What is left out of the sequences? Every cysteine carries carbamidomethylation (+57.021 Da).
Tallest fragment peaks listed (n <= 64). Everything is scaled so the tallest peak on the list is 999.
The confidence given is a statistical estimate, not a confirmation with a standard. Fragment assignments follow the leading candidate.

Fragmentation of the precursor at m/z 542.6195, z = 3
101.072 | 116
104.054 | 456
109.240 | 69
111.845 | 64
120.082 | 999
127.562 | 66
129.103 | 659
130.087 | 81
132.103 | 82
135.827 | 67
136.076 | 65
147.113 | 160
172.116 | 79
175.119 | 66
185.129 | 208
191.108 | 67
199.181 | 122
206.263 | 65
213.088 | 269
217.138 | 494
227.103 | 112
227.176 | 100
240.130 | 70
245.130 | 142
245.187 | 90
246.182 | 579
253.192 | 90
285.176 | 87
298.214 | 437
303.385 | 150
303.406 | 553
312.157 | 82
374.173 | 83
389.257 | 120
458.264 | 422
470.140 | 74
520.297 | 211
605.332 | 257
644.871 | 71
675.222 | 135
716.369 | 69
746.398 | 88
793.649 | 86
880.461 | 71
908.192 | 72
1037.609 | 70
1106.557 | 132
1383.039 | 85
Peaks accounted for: imm Q (101.072); imm M (104.054); imm F (120.082); y1-H2O (129.103); y1-NH3 (130.087); y1 (147.113); PD internal (213.088); a2 (217.138); PE internal (227.103); b2 (245.130); y2 (246.182); PDV internal (312.157); FPE internal (374.173); LKF internal (389.257); y4 (458.264); b4 (520.297); y5 (605.332); y6-NH3 (716.369); b6 (746.398); y7 (880.461); y9 (1106.557)
Match: MLKFPEFQFPDVK [0.99]
Formula: C79H116N16O19S
Mass error: +2.7 ppm
Peptide ends: one end was not made by the enzyme
Residues whose order the peaks leave open: M1-L2, K3-F4, P5-E6, F7-Q8, P10-D11

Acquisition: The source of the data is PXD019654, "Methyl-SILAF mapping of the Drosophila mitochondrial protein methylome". The sample analysed here came from Drosophila melanogaster. enzyme=trypsin. The experiment used HCD for fragmentation.